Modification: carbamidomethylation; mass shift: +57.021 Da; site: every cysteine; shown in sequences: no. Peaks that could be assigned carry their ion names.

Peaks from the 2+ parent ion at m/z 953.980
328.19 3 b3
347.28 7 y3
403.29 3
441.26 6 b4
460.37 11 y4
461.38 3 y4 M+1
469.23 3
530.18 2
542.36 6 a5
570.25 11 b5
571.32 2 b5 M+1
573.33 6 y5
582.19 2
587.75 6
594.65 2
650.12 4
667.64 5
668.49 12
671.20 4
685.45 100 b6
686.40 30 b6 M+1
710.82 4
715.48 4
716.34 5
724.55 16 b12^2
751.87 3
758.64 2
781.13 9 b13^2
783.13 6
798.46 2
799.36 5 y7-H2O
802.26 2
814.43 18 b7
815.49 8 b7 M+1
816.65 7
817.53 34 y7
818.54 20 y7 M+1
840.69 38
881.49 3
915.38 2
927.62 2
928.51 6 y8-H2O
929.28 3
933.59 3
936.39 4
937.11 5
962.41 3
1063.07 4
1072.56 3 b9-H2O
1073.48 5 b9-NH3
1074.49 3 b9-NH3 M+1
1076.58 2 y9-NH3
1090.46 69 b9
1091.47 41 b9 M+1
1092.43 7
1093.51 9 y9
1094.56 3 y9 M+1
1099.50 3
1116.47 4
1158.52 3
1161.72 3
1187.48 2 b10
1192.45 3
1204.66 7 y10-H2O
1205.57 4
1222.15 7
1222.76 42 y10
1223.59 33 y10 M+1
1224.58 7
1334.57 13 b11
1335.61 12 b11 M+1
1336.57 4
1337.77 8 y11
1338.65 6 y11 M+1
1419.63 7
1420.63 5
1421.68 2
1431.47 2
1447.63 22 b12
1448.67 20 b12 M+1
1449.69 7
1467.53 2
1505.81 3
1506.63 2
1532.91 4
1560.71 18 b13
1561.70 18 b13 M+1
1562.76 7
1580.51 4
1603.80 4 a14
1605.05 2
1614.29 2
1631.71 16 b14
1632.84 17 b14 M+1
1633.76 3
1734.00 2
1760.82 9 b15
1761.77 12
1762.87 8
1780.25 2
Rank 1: GNRLEDEFEPFILAEK 99%
Calculated mass: 1905.9472 Da
Share of listed intensity explained: 72%
Bond coverage: 12 of 15
Source protein: Transcription elongation factor spt6 (OsJ_19048, B9FKX6)
Protein positions: 262-277
Protein's organism: Oryza sativa
Neutral mass: 1905.945 Da
Residues whose order the peaks leave open: G1-R3, F8-E9

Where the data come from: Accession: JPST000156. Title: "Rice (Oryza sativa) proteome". Derived from Oryza sativa. Sample conditions: material: undifferentiated cultured cells; extract: tryptic digest. Digestion: trypsin. The instrument was LTQ Orbitrap. Expect fragment mass errors of up to 0.5 m/z.